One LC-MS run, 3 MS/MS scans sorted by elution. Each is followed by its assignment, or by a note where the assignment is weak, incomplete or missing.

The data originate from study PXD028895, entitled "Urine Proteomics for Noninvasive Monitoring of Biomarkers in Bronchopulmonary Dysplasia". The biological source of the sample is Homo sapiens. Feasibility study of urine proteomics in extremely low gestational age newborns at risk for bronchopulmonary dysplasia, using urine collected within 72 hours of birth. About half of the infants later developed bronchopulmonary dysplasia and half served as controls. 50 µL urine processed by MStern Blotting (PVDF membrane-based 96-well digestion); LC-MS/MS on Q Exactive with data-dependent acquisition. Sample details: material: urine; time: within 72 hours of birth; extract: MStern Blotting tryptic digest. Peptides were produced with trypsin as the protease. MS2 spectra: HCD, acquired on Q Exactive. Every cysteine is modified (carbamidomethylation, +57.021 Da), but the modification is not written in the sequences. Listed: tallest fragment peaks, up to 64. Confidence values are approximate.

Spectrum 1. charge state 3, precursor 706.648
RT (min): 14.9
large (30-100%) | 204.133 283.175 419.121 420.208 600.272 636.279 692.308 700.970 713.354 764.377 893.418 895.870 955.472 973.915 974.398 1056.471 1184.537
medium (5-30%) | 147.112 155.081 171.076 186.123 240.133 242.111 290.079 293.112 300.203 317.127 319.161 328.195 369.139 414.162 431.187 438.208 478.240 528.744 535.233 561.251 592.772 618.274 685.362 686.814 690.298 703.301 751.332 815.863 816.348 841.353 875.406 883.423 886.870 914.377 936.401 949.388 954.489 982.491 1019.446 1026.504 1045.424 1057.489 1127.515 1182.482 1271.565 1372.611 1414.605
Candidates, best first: {"[Carbamyl]-KGVCEETSGAYEKTDTDGK": "90%"}
Cleavages seen: 17 of 18 | From protein: Protein AMBP (AMBP, P02760) | Order taken from the database: G2-V3
Identified fragments:
  147.112 y1
  186.123 y2-18
  204.133 y2
  290.079 int. CE
  293.112 int. YE
  300.203 a3
  317.127 int. GVC
  319.161 y3
  328.195 b3
  419.121 int. CEE
  420.208 y4
  438.208 y8-18(2+)
  528.744 y9(2+)
  535.233 y5
  592.772 y11(2+)
  618.274 y6-18
  636.279 y6
  686.814 y13(2+)
  700.970 precursor-17(3+)
  751.332 y14(2+)
  764.377 y7
  815.863 y15(2+)
  841.353 b15-17(2+)
  875.406 y8-18
  886.870 y16-18(2+)
  893.418 y8
  895.870 y16(2+)
  936.401 y17-18(2+)
  949.388 b17-17(2+)
  973.915 y18(2+)
  1045.424 b10-17
  1056.471 y9
  1127.515 y10
  1184.537 y11
  1271.565 y12
  1372.611 y13

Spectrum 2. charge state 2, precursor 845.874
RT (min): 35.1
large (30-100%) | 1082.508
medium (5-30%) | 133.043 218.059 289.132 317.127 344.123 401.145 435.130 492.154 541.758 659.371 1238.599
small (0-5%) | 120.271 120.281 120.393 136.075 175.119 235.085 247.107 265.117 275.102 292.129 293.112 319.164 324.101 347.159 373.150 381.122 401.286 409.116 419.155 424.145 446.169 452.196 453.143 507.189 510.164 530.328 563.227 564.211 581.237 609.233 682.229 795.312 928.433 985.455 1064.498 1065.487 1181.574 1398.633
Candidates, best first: {"EYCGVPGD[Dehydrated]GDEELLR": "45%", "EYCGVPGDGD[Dehydrated]EELLR": "45%"}
From protein: Protein AMBP (AMBP, P02760)
Identified fragments for the first candidate:
  133.043 C(cam) immonium
  136.075 Y immonium
  175.119 y1
  218.059 int. CG
  265.117 a2
  275.102 b2-18
  293.112 b2
  317.127 int. CGV
  324.101 int. YC
  381.122 int. YCG
  401.286 y3
  424.145 int. PGD[Dehydrated]GD
  435.130 b3-18
  453.143 b3
  492.154 b4-18
  510.164 b4
  530.328 y4
  541.758 y10(2+)
  581.237 a5
  609.233 b5
  659.371 y5
  928.433 y8
  985.455 y9
  1064.498 y10-18
  1065.487 y10-17
  1082.508 y10
  1181.574 y11
  1238.599 y12
  1398.633 y13

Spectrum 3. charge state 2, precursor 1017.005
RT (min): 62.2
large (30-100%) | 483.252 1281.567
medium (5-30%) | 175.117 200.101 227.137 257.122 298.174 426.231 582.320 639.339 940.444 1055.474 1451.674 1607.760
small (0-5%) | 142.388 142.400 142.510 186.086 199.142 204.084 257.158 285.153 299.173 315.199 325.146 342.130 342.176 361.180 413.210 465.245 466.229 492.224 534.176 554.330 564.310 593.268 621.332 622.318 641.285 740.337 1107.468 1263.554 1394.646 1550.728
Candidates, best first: {"[Formyl]-VVAQGVGIPEDSIFTMADR": "85%", "something unlisted": "15%"}
Cleavages seen: 14 of 18 | From protein: Protein AMBP (AMBP, P02760) | Order taken from the database: V1-V2, P9-E10, S12-I13, A17-D18
Identified fragments:
  175.117 y1
  186.086 int. QG
  199.142 a2
  200.101 int. AQ
  227.137 b2
  257.122 int. AQG
  285.153 int. QGV
  298.174 b3
  342.176 int. QGVG
  361.180 y3
  426.231 b4
  465.245 b5-18
  466.229 b5-17
  483.252 b5
  492.224 y4
  564.310 b6-18
  582.320 b6
  593.268 y5
  621.332 b7-18
  622.318 b7-17
  639.339 b7
  641.285 y11(2+)
  740.337 y6
  940.444 y8
  1055.474 y9
  1263.554 y11-18
  1281.567 y11
  1394.646 y12
  1451.674 y13
  1550.728 y14
  1607.760 y15